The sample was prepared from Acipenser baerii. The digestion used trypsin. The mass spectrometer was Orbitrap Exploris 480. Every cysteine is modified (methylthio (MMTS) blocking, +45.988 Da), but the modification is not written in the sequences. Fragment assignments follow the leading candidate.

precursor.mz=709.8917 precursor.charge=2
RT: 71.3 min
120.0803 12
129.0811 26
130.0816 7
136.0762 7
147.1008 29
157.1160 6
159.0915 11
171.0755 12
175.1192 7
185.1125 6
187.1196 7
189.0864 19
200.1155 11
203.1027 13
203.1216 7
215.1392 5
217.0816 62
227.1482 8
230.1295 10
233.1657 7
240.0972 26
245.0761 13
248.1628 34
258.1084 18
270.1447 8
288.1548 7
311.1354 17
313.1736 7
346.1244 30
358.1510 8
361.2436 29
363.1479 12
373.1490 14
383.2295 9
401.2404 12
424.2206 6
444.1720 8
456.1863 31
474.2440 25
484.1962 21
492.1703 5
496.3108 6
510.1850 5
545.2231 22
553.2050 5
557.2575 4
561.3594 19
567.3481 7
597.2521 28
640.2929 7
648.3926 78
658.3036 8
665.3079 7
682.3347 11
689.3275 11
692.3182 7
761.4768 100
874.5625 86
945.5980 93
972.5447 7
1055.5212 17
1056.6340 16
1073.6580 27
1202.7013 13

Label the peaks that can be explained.
248.1628 -> y2 +TK, 361.2436 -> y3 +L, 561.3594 -> y5 +SI, 648.3926 -> y6 +S, 761.4768 -> y7 +L, 874.5625 -> y8 +L, 945.5980 -> y9 +A, 1073.6580 -> y10 +Q, 1202.7013 -> y11 +E, 217.0816 -> b2 +TD, 346.1244 -> b3 +E, 545.2231 -> b5 +QA, 658.3036 -> b6 +L, 1056.6340 -> y10-NH3, 640.2929 -> b6-H2O, 189.0864 -> a2, 215.1392 -> int LT, 240.0972 -> int EQ-H2O, 245.0761 -> int DE, 258.1084 -> int EQ, 270.1447 -> int LSS-H2O, 288.1548 -> int LSS, 401.2404 -> int LLSS, 444.1720 -> int DEQA

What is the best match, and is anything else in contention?
TDEQALLSSILTK
Chance of being right: 99%

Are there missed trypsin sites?
There are none.

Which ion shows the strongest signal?
m/z 761.4768, ion y7, the last 7 residues (LSSILTK), charge 1+.

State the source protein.
Ragulator complex protein LAMTOR1 (LAMTOR1, A0AAD8CGR5, Acipenser oxyrinchus), residues 49 to 61.

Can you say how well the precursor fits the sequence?
Error in ppm: +1.7 (calculated m/z 709.8905).